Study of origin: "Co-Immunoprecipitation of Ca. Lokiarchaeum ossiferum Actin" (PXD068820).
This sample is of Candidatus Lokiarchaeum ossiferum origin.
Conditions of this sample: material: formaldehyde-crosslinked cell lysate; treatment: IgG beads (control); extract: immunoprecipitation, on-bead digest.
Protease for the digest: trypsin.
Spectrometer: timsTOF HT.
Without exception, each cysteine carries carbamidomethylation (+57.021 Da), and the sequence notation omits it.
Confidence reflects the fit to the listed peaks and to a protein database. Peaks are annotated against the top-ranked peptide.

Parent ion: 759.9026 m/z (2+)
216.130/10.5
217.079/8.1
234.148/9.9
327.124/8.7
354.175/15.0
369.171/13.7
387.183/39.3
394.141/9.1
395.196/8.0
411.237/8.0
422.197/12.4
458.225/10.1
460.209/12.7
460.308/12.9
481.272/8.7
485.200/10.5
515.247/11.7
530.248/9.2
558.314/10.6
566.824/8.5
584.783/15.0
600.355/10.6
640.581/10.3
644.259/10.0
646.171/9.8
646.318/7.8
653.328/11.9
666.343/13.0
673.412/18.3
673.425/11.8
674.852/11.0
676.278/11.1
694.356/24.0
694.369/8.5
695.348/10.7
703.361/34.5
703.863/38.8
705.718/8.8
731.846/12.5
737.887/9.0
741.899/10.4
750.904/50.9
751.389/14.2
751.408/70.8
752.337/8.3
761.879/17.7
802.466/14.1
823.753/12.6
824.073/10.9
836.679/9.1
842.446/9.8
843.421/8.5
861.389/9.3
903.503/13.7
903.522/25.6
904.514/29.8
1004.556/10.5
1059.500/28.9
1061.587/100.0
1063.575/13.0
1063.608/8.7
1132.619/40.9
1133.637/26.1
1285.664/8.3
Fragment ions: y2 +SK (234.148), y4 +IL (460.308), y6 +NV (673.425), y7 +E (802.466), y8 +T (903.522), y9 +T (1004.556), y10 +G (1061.587), y11 +A (1132.619), y11^2 (566.824), y13^2 +N[+0.9840]T (674.852), y14^2 +G (703.361), b4 (387.183), b5 +A (458.225), b6 +G (515.247), b11 (1059.500), b13 +IL (1285.664), y13-NH3^2 (666.343), y14-H2O^2 (694.356), b4-H2O (369.171), p-H2O^2 (750.904), p-NH3^2 (751.389), y14^2 M+1 (703.863), p-H2O^2 M+1 (751.408)
Matches:
1) IGN[+0.9840]TAGTTENVILSK (0.95)
Modified residues: deamidation on N3; Molecular formula: C64H111N17O25; Mass error: -2.0 ppm; Cleavages seen: 10 of 14